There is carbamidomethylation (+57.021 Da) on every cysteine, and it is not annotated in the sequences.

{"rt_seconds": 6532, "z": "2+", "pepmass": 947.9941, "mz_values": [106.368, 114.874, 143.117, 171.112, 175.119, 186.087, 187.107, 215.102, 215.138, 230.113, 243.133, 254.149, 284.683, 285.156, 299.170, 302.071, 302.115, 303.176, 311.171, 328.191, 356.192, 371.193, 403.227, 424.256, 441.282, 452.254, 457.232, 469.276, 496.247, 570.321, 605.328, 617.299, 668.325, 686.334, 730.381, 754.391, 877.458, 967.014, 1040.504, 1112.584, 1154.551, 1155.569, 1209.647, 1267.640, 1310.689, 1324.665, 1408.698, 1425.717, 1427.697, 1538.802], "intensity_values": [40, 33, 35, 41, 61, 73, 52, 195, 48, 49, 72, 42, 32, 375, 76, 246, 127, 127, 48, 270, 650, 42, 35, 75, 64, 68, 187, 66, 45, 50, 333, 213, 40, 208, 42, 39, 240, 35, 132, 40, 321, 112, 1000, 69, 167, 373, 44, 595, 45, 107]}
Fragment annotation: 175.119 y(1)+ +R, 403.227 y(3)+ +ID, 1112.584 y(10)+, 1209.647 y(11)+ +P, 605.328 y(11)++, 1310.689 y(12)+ +T, 215.102 b(2)+ +DV, 328.191 b(3)+ +L, 457.232 b(4)+ +E, 686.334 b(6)+ +QT, 668.325 b(6)-H2O+, 187.107 a(2)+, 371.193 int. LEQ
Rank 1: DVLEQTPPELAADIIDR [95%]
PTMs: none; Molecular formula: C82H135N21O30; Error: +2.8 ppm; Intensity explained: 35%; Backbone bonds with an ion: 8 of 16; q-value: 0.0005; Taxon: Liquorilactobacillus hordei; Observed mass: 1893.974 Da
Further peaks fit a co-eluting peptide: GINAITGLNYFINAEQR/2 at m/z 947.49, with 171.112 b(2)+, 285.156 b(3)+, 303.176 y(2)+, 356.192 b(4)+, 469.276 b(5)+, 570.321 b(6)+, 617.299 y(5)+, 730.381 y(6)+, 877.458 y(7)+, 1154.551 y(9)+, 1267.640 y(10)+, 1324.665 y(11)+, 1425.717 y(12)+, 1538.802 y(13)+

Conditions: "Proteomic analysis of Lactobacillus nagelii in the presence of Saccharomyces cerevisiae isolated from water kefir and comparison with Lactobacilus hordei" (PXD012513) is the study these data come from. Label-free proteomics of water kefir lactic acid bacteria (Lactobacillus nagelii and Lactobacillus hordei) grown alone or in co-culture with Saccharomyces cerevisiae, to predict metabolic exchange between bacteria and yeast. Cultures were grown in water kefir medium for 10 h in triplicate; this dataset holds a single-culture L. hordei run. Experimental condition: organism: Liquorilactobacillus hordei; strain: TMW 1.1822; material: whole culture cells; treatment: none (single culture); time: 10 hour; medium: water kefir medium. The protein sample was treated with trypsin for digestion. Peptides were fragmented with HCD and the spectra were recorded on Q Exactive HF.